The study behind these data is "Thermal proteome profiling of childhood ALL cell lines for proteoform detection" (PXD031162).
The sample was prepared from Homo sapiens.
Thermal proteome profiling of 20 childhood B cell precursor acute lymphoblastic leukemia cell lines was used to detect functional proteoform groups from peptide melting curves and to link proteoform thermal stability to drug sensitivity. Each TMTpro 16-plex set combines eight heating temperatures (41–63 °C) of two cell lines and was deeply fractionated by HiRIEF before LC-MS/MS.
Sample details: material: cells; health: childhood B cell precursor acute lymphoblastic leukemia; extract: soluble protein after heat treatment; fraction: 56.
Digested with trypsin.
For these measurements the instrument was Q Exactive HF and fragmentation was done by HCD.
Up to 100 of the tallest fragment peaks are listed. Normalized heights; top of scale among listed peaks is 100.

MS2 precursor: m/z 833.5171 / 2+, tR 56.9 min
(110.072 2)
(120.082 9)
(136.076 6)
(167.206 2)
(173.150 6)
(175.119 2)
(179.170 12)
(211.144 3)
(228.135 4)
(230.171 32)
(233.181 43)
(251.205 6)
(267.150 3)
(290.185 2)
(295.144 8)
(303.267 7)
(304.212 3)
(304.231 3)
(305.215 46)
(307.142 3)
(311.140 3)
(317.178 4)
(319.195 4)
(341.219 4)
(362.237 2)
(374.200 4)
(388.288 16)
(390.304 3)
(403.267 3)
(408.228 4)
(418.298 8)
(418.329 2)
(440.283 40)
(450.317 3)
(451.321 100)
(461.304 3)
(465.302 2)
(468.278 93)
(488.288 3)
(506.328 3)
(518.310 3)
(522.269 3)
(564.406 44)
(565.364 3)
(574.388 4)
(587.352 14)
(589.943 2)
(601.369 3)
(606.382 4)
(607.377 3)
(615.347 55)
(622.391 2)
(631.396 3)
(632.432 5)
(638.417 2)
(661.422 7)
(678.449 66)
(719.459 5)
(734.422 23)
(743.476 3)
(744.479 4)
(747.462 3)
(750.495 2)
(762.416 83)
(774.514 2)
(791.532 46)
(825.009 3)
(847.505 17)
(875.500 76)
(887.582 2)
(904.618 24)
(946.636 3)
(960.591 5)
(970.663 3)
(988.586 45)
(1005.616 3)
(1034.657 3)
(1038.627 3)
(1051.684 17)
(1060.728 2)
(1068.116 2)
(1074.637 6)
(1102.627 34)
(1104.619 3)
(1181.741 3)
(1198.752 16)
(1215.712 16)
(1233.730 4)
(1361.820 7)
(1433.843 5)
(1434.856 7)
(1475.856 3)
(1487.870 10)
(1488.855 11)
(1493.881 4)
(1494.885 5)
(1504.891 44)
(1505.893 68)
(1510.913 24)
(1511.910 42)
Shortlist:
- [TMTpro]-YFFLLNLK[TMTpro] | 0.99
PTMs: a TMTpro tag on the N-terminus and a TMTpro tag on K8
Monoisotopic mass: 1665.0151 Da
Protein match: BLOC-2 complex member HPS5 (HPS5, Q9UPZ3)
Protein positions: 781-788
Ions assigned: 120.082 -> immonium F | 136.076 -> immonium Y | 228.135 -> int. LN | 267.150 -> int. FF-28 | 295.144 -> int. FF | 305.215 -> whole tag | 341.219 -> int. LLN | 408.228 -> int. FFL | 440.283 -> a1 | 451.321 -> y1 | 468.278 -> b1 | 488.288 -> int. FLLN | 564.406 -> y2 | 587.352 -> a2 | 615.347 -> b2 | 661.422 -> y3-17 | 678.449 -> y3 | 734.422 -> a3 | 762.416 -> b3 | 791.532 -> y4 | 825.009 -> parent-17^2 | 847.505 -> a4 | 875.500 -> b4 | 887.582 -> y5-17 | 904.618 -> y5 | 960.591 -> a5 | 988.586 -> b5 | 1034.657 -> y6-17 | 1051.684 -> y6 | 1074.637 -> a6 | 1102.627 -> b6 | 1198.752 -> y7 | 1215.712 -> b7